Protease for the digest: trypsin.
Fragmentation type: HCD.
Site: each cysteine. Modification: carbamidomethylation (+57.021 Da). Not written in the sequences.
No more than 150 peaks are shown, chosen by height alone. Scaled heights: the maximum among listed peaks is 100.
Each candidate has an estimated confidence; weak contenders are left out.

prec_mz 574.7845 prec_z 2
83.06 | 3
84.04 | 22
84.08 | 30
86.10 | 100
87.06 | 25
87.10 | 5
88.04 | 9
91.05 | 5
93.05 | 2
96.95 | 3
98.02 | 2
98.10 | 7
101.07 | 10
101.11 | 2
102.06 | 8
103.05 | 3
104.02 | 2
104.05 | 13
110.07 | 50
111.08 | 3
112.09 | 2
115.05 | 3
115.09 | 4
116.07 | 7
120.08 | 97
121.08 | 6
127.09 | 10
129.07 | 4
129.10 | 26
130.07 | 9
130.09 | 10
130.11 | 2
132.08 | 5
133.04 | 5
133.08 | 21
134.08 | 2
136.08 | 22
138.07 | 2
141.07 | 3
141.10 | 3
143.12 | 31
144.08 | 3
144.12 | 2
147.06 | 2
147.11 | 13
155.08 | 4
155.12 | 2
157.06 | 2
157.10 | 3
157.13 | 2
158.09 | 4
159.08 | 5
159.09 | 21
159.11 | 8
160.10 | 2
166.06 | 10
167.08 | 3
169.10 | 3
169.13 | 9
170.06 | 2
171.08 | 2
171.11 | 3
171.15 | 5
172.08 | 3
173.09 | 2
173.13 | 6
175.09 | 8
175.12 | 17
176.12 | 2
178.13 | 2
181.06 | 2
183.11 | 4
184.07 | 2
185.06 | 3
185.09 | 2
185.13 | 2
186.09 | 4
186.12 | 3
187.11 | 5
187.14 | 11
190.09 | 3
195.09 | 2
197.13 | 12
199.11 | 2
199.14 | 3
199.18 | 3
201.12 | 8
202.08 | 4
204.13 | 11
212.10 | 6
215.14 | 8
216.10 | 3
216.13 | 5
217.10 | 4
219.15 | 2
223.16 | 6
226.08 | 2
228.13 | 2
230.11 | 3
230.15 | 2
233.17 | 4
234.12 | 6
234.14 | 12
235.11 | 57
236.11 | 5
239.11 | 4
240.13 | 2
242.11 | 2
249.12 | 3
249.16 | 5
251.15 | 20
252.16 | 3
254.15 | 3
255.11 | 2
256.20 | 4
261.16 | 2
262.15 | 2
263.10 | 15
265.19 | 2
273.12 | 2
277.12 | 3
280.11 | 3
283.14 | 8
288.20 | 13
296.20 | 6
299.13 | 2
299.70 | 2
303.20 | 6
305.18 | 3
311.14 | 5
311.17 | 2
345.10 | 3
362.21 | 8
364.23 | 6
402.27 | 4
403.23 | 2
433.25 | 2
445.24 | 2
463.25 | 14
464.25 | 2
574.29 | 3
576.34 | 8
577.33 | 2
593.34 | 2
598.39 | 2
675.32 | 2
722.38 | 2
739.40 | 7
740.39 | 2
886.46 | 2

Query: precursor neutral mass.
That works out to 1147.554 Da: (m/z − 1.00728) × 2.

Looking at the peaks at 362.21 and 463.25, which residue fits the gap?
The gap comes to 101.04. The residue that fits is threonine (T), residue mass 101.05.

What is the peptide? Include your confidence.
* DFFYITGASK [99%]

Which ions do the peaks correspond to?
y1: 147.11
y2: 234.14
y3: 305.18
y4: 362.21
y5: 463.25
y7: 739.40
y8: 886.46
b2: 263.10
y1-H2O: 129.10
y1-NH3: 130.09
y2-H2O: 216.13
y5-H2O: 445.24
y7-NH3: 722.38
a1: 88.04
a2: 235.11
int TGA-H2O: 212.10
int GAS: 216.10
int TGA: 230.11
imm(K-NH3): 84.08
imm(L/I): 86.10
imm(K): 101.11
imm(F): 120.08
imm(Y): 136.08
imm(L/I) M+1: 87.10
imm(F) M+1: 121.08
y1-H2O M+1: 130.11
a2 M+1: 236.11

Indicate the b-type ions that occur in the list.
b2.